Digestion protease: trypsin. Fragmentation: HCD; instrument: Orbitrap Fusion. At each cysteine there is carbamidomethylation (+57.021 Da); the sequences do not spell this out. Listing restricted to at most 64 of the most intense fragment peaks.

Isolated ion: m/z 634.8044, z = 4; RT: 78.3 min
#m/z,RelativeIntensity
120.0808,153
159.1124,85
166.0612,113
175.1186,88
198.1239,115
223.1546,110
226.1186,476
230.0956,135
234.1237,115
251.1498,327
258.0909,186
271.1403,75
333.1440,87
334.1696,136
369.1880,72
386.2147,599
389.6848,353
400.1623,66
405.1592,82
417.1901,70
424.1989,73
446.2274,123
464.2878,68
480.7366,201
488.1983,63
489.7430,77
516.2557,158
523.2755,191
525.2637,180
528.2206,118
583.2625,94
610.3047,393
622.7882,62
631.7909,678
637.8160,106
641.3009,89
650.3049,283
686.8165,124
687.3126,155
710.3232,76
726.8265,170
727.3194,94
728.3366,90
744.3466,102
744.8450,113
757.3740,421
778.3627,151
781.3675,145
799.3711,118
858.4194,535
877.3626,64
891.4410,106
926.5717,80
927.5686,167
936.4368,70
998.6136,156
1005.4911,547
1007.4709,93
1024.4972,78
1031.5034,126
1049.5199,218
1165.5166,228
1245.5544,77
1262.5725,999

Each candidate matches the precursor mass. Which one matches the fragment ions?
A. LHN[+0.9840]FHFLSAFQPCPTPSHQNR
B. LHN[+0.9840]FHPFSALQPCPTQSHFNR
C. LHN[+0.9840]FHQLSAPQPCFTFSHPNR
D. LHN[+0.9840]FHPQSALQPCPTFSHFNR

Candidate C. How many b and y ions match? 4 for A, 4 for B, 23 for C and 9 for D.

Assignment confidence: 0.95
Annotated peaks: 175.12: y1 | 386.21: y3 | 523.28: y4 | 610.30: y5 | 757.37: y6 | 858.42: y7 | 1005.49: y8 | 1165.52: y9 | 583.26: y9^2 | 1262.57: y10 | 631.79: y10^2 | 744.35: y12^2 | 251.15: b2 | 650.30: b5 | 778.36: b6 | 389.68: b6^2 | 891.44: b7 | 446.23: b7^2 | 489.74: b8^2 | 1049.52: b9 | 525.26: b9^2 | 637.82: b11^2 | 1007.47: b17^2 | 369.19: y3-17 | 1245.55: y10-17 | 622.79: y10-18^2 | 686.82: y11-18^2 | 687.31: y11-17^2 | 480.74: b8-18^2 | 1031.50: b9-18 | 516.26: b9-18^2 | 223.15: a2 | 198.12: internal-PQ-28 | 226.12: internal-PQ | 230.10: internal-PC-28 | 258.09: internal-PC | 400.16: internal-HN[+0.9840]F | 405.16: internal-PCF | 528.22: internal-N[+0.9840]FHQ | 120.08: immonium F | 744.85: y12^2 iso1